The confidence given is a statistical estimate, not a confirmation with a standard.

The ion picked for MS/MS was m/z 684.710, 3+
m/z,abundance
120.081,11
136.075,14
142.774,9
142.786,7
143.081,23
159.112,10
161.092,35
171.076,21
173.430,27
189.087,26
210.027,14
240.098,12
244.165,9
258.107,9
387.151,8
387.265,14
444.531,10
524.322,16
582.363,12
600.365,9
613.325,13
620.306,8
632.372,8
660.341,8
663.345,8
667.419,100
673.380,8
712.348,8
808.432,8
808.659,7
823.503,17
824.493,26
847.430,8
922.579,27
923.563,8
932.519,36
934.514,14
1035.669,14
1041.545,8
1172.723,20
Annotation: y3 = 387.265; y4 = 524.322; y7 = 823.503; y8 = 922.579; y9 = 1035.669; y10 = 1172.723; y14^2+ = 824.493; y16^2+ = 932.519; b2 = 189.087; b2-18 = 171.076; b3-18 = 258.107; b4-18 = 387.151; a2 = 161.092; imm. F = 120.081
Potential peptides:
1. STSESFIQHIVSLVHHVK[+4.0251] (confidence 0.90)
Modified residues: a SILAC label on K18
Formula: C92H142[2H]4N26O27
Bond coverage: 8 of 17
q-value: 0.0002
Source protein: Bcl-2-associated transcription factor 1 (BCLAF1, Q9NYF8)
Taxon: Homo sapiens
Neutral mass: 2051.108 Da
Order not shown by the fragments: S1-T2, S3-E4, S5-Q8, S12-V14, H16-K18

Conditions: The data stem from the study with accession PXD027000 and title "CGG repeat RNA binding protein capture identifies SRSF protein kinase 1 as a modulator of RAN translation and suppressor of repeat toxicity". The sample derives from Homo sapiens. Triplex SILAC HEK293T, PP7-tagged RNA baits captured with PCP-3xFLAG on M2 FLAG beads; on-bead DTT reduction and trypsin digestion; 50 cm PepMap C18 nano-LC, 180 min gradient; Orbitrap Fusion. The sample: strain: HEK293T; material: cells; extract: FLAG pull-down of PP7-tagged RNA. The protease used was trypsin. Acquisition: HCD on Orbitrap Fusion.